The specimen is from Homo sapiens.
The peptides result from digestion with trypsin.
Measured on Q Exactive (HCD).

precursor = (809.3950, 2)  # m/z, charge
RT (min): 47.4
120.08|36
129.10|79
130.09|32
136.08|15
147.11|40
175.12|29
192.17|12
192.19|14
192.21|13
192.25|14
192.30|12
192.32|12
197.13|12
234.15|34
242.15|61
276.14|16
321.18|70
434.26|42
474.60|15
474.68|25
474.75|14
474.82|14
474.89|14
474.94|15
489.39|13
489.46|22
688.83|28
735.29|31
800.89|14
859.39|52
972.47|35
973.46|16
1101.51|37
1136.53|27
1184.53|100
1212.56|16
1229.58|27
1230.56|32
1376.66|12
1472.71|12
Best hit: GALFQEISSNDISSK, carrying a sodium ion in place of a proton (+21.982 Da) at an undetermined site [90%]
From protein: DNA repair endonuclease XPF (ERCC4, Q92889); Position in protein: 773-787; Organism: Homo sapiens; Measured neutral mass: 1616.775 Da
Peak assignments:
120.08 Imm-F
129.10 y_1-18
130.09 y_1-17
147.11 y_1
234.15 y_2
242.15 b_3
276.14 int. FQ
321.18 y_3
434.26 y_4
688.83 y_12^2
800.89 parent-17^2
859.39 y_8
972.47 y_9
1101.51 y_10
1184.53 b_11
1229.58 y_11
1376.66 y_12
1472.71 y_13-17